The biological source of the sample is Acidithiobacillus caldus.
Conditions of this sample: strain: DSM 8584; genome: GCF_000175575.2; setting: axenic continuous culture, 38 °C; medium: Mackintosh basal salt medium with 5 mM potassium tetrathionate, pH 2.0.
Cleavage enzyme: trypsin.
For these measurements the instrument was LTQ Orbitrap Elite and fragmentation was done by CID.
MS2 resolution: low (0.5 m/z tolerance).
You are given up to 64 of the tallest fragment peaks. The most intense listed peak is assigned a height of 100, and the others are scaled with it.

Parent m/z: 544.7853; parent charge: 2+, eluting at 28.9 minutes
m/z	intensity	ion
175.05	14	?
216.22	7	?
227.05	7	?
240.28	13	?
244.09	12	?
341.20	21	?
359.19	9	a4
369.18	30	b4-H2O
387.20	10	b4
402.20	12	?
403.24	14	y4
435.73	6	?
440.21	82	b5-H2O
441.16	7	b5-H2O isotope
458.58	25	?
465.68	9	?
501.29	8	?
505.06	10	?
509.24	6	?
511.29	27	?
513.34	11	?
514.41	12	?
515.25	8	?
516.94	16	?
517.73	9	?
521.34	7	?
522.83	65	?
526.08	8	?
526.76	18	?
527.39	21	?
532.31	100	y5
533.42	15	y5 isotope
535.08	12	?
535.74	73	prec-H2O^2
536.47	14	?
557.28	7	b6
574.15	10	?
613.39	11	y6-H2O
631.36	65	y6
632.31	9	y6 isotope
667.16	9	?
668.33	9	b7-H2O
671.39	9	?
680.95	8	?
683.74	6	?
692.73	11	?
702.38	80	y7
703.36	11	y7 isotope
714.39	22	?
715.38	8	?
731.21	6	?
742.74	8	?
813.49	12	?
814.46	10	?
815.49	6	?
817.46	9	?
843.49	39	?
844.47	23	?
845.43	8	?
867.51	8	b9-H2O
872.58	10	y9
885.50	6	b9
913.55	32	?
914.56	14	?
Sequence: ESGLAVEQAGK, probability 0.99
Molecular formula: C45H77N13O18
Calculated mass: 1087.5510 Da
Precursor error: +4.7 ppm
Protein match: AAA family ATPase (BAE27_02975, A0A1E7YPT4)
Protein positions: 192-202
Neutral mass: 1087.556 Da
Residues the ladder does not order: E1-S2, G3-L4, Q8-A9, G10-K11